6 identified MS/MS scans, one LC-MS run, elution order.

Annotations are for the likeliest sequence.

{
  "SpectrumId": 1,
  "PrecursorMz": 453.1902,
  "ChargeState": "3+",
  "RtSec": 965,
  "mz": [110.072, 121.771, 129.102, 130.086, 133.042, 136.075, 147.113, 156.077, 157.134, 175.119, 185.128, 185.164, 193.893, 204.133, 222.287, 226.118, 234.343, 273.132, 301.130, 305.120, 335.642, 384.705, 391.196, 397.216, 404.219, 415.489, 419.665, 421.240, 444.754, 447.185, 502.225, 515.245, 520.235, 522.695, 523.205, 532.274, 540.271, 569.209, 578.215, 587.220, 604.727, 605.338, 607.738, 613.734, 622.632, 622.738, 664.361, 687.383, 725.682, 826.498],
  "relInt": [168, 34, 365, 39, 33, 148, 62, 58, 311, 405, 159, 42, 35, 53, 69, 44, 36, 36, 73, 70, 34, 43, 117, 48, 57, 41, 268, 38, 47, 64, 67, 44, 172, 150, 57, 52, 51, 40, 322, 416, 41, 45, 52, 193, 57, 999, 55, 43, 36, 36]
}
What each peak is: 622.738 is y12++ | 587.220 is y11++ | 175.119 is y1 | 578.215 is y11-H2O++ | 157.134 is a2 | 613.734 is y12-H2O++ | 520.235 is y4 | 185.128 is b2 | 522.695 is y10++ | 391.196 is y3 | 502.225 is y4-H2O | 447.185 is parent-H2O+++
Top hit: LAEASAAADESER + a calcium ion in place of two protons (+37.947 Da) (site open)
Certainty: 90%
Could also be: none in contention

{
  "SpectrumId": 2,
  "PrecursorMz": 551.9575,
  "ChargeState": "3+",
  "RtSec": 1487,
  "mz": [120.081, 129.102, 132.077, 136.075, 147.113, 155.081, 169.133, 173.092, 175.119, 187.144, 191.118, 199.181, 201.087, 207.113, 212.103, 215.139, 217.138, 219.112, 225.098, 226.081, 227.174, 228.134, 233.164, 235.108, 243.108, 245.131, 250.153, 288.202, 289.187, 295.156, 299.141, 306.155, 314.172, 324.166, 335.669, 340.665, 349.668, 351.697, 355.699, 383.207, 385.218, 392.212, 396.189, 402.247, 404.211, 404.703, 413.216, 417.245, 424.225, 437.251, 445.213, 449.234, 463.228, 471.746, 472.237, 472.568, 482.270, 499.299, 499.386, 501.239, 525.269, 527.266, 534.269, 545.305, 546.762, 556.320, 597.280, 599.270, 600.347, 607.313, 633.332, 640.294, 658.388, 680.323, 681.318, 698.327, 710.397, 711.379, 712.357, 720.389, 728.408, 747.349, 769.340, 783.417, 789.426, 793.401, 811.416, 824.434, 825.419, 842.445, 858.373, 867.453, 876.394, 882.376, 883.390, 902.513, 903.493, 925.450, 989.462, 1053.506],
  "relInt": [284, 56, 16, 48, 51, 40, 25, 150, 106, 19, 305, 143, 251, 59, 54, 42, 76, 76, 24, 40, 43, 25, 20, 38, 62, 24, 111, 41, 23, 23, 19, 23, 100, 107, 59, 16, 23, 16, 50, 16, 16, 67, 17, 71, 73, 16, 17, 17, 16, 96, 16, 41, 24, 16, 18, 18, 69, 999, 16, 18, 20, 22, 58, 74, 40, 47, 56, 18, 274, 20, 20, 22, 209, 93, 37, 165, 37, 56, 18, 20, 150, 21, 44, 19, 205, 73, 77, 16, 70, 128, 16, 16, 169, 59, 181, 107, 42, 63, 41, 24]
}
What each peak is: 499.299 is y4 | 600.347 is y5 | 698.327 is b6 | 728.408 is y6 | 842.445 is y7 | 250.153 is y4++ | 324.166 is b3 | 175.119 is y1 | 437.251 is b4 | 680.323 is b6-H2O | 811.416 is b7 | 793.401 is b7-H2O | 402.247 is y3 | 825.419 is y7-NH3 | 482.270 is y4-NH3 | 925.450 is b8 | 243.108 is int. NQ | 597.280 is b5 | 711.379 is y6-NH3 | 212.103 is int. PN | 355.699 is y6-H2O++ | 215.139 is int. TL | 288.202 is y2 | 710.397 is y6-H2O | 228.134 is int. LN | 225.098 is int. SH | 1053.506 is b9 | 463.228 is b8++ | 306.155 is b3-H2O | 349.668 is b6++ | 527.266 is b9++ | 299.141 is b5++ | 783.417 is a7 | 187.144 is int. TL-CO | 413.216 is y7-NH3++ | 385.218 is y3-NH3 | 340.665 is b6-H2O++ | 824.434 is y7-H2O
Top hit: VSHLC[+57.0215]TLNQTPNIR as its M+1 isotope
Certainty: 99%
Could also be: none in contention
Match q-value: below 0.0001

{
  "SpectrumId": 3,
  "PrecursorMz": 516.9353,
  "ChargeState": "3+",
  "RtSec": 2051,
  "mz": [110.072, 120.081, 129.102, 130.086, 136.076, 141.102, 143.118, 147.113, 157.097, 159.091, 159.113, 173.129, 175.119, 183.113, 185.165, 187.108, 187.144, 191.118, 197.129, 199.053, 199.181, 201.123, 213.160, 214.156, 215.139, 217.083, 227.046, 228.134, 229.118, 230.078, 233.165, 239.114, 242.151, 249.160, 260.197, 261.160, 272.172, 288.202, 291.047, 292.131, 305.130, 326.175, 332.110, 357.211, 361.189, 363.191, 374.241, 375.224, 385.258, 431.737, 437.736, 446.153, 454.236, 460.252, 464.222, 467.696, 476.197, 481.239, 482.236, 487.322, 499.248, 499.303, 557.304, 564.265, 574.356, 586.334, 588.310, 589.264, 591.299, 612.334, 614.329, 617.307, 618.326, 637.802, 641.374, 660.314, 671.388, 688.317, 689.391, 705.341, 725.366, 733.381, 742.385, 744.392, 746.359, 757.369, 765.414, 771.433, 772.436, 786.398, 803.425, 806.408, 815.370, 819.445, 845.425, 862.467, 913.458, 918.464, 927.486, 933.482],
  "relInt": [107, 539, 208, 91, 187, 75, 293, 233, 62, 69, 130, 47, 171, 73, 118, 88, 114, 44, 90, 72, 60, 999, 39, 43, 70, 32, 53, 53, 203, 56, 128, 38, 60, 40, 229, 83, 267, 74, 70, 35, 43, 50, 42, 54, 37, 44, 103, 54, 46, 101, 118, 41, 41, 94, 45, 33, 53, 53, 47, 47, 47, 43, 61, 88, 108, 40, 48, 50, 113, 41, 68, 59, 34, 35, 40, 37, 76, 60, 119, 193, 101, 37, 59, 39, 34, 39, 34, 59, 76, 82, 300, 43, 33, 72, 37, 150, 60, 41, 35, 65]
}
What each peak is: 147.113 is y1 | 260.197 is y2 | 129.102 is y1-H2O | 705.341 is y6 | 591.299 is y5 | 130.086 is y1-NH3 | 786.398 is y7-H2O | 242.151 is b2 | 688.317 is y6-NH3 | 375.224 is y3 | 357.211 is y3-H2O | 326.175 is b3-NH3 | 499.248 is b5-H2O | 214.156 is a2 | 612.334 is b6-H2O | 744.392 is b7
Top hit: QLTSSLNVNSEDLK as its M+1 isotope
Certainty: 99%
Could also be: none in contention
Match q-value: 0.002

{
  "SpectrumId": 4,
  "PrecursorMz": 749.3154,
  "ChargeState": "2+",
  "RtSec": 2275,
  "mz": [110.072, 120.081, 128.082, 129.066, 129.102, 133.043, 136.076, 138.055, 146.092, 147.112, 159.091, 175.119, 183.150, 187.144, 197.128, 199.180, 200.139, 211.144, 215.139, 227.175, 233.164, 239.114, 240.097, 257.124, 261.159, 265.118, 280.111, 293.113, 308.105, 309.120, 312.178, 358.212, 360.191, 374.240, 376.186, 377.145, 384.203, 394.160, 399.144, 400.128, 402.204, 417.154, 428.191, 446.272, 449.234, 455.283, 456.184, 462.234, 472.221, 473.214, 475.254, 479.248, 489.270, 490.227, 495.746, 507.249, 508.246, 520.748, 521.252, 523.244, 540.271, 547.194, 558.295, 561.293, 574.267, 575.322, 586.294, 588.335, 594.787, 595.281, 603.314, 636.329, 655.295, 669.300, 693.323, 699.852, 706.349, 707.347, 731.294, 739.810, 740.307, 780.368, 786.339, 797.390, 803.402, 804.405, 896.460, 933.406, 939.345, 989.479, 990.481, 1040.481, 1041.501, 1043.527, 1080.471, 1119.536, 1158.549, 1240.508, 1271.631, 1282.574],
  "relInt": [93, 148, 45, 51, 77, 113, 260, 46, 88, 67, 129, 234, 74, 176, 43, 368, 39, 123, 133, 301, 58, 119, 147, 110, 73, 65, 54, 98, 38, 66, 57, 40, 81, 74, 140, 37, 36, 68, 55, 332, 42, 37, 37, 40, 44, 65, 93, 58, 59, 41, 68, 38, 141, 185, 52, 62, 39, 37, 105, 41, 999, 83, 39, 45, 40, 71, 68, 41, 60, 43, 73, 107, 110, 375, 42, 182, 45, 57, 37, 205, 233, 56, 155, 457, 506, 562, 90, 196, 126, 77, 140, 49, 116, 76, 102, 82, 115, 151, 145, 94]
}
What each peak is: 540.271 is y4 | 400.128 is b3-NH3 | 175.119 is y1 | 740.307 is parent-NH3++ | 739.810 is parent-H2O++ | 933.406 is y7 | 786.339 is y6 | 1240.508 is y9 | 120.081 is imm(F) | 240.097 is b2-NH3 | 939.345 is b7-H2O | 239.114 is b2-H2O | 133.043 is imm(C(cam)) | 257.124 is b2 | 655.295 is y5 | 1080.471 is y8 | 110.072 is imm(H) | 547.194 is b4-NH3 | 312.178 is y2 | 399.144 is b3-H2O | 523.244 is y4-NH3 | 417.154 is b3
Top hit: QQC[+57.0215]FFMDPMHR as its M+1 isotope
Certainty: 99%
Could also be: none in contention
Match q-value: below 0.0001

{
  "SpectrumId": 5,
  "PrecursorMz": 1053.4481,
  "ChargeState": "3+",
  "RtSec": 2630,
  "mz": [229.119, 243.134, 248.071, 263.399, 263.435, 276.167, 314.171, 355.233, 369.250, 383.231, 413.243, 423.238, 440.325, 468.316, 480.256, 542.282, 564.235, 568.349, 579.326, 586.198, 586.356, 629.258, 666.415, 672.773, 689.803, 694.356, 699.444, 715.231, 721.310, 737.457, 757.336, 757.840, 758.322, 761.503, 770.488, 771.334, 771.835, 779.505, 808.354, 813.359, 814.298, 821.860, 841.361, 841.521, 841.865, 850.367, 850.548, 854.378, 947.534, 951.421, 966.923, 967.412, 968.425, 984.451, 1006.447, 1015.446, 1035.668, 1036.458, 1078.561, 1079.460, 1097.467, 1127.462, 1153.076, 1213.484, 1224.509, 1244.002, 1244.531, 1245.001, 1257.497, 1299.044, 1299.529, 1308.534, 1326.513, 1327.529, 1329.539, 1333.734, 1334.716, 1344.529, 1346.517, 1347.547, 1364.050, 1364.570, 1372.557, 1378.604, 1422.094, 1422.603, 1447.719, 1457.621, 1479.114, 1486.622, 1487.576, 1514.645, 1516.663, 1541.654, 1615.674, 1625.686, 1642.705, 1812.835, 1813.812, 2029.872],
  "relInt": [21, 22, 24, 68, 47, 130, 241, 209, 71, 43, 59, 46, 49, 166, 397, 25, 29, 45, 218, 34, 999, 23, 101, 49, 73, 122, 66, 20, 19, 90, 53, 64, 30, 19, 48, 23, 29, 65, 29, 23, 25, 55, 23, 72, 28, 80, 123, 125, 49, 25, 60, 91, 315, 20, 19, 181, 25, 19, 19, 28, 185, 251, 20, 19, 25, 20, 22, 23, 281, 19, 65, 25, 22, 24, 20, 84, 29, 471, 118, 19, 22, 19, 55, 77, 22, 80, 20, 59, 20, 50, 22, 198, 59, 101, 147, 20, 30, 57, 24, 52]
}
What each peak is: 1344.529 is y11 | 480.256 is y4 | 968.425 is y8 | 1257.497 is y10 | 1127.462 is b9 | 314.171 is b3 | 579.326 is y5 | 1514.645 is y13 | 1097.467 is y9 | 1015.446 is y18++ | 1615.674 is y14 | 276.167 is y2 | 854.378 is y7 | 694.356 is y6 | 1541.654 is b13 | 967.412 is b8 | 1422.603 is y24++ iso1 | 850.367 is b15++ | 1378.604 is b12 | 689.803 is b12++ | 1299.529 is y22-NH3++ | 966.923 is y17++ | 1457.621 is y12 | 413.243 is b4 | 1812.835 is b16 | 1372.557 is y23++ | 821.860 is b14++ | 2029.872 is y18 | 1486.622 is y25++ | 672.773 is y11++ | 423.238 is y3 | 1642.705 is b14 | 564.235 is b9++ | 771.835 is b13++ iso1 | 808.354 is y14++ | 841.865 is b15-NH3++ | 1079.460 is y9-H2O | 542.282 is b5 | 1224.509 is b10 | 248.071 is int. SC[+57.0215] | 1327.529 is y11-NH3 | 771.334 is b13++ | 813.359 is b7-NH3 | 629.258 is y10++ | 841.361 is b15-H2O++ | 1364.050 is y23-NH3++ | 243.134 is int. LE | 1422.094 is y24++ | 1326.513 is y11-H2O | 229.119 is int. EV | 1625.686 is b14-NH3 | 1244.002 is y21++ | 1006.447 is y18-H2O++ | 1299.044 is y22-H2O++
Top hit: ALEVEQC[+57.0215]HC[+57.0215]PPGYTGLSC[+57.0215]ENC[+57.0215]DVGFTR as its M+2 isotope
Certainty: 99%
Could also be: none in contention
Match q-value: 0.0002

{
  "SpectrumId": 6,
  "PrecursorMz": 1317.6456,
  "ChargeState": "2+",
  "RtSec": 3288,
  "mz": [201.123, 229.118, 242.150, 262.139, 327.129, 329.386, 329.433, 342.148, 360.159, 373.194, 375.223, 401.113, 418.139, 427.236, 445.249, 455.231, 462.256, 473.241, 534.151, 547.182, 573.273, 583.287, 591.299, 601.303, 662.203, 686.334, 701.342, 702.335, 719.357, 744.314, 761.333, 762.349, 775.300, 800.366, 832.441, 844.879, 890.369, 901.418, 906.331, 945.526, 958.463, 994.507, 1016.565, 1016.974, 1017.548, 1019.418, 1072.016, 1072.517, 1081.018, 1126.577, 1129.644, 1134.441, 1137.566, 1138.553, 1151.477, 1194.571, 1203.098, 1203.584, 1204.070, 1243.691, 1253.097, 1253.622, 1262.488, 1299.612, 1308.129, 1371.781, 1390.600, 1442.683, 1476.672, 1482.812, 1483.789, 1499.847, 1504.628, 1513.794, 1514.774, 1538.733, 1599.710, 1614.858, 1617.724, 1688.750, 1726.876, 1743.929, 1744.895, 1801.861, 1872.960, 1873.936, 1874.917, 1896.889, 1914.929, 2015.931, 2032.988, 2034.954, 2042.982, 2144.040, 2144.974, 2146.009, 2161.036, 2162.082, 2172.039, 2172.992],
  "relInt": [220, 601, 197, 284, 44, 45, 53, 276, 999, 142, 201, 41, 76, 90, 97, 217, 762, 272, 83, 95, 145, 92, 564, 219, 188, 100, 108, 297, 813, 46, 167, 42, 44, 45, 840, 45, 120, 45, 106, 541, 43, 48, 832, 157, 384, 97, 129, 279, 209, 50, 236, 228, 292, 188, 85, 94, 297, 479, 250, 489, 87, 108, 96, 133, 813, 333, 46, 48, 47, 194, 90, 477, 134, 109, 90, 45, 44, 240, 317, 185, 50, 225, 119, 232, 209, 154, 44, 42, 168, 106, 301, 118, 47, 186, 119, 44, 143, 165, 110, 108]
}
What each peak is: 360.159 is b3 | 832.441 is y7 | 1016.565 is y9 | 719.357 is y6 | 1308.129 is parent-H2O++ | 462.256 is y4 | 229.118 is b2 | 591.299 is y5 | 945.526 is y8 | 1243.691 is y11 | 1499.847 is y13 | 1371.781 is y12 | 1617.724 is b13 | 2032.988 is y17 | 702.335 is y6-NH3 | 1203.098 is y20++ | 1137.566 is y19++ | 262.139 is y2 | 1072.517 is y18-NH3++ | 342.148 is b3-H2O | 473.241 is b4 | 1614.858 is y14 | 1129.644 is y10 | 1801.861 is b15 | 1134.441 is b9 | 1743.929 is y15 | 201.123 is a2 | 601.303 is b5 | 455.231 is b4-H2O | 1872.960 is y16 | 1081.018 is y18++ | 375.223 is y3 | 242.150 is int. IQ | 1482.812 is y13-NH3 | 2144.040 is y18-NH3 | 1688.750 is b14 | 1914.929 is b16 | 761.333 is b6 | 2161.036 is y18 | 1504.628 is b12 | 1072.016 is y18-H2O++ | 890.369 is b7 | 2172.039 is b18 | 701.342 is y6-H2O | 2015.931 is y17-NH3 | 1019.418 is b8 | 445.249 is a4 | 1262.488 is b10 | 547.182 is int. QC[+57.0215]EE | 1194.571 is y20-NH3++ | 583.287 is b5-H2O | 534.151 is int. C[+57.0215]EED | 418.139 is int. QC[+57.0215]E | 1726.876 is y15-NH3 | 2042.982 is b17 | 744.314 is b6-NH3 | 1390.600 is b11 | 800.366 is b13-H2O++ | 901.418 is b15++ | 844.879 is b14++ | 1599.710 is b13-H2O
Top hit: EVMIQC[+57.0215]EEDQKNIALLQESLDK as its M+1 isotope
Certainty: 99%
Could also be: none in contention
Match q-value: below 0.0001

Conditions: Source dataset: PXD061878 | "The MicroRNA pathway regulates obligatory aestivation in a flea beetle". Organism of origin: Psylliodes chrysocephalus. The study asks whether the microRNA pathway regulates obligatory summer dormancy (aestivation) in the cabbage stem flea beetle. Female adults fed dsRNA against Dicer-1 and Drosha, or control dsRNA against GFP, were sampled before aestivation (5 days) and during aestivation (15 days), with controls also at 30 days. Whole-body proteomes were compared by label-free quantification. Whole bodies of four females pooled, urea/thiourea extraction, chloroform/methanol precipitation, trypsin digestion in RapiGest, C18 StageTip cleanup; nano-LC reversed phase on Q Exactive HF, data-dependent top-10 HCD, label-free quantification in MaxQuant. Sample details: material: whole body, adult females (pool of 4). Digestion of the proteins employed trypsin. Fragmentation by HCD.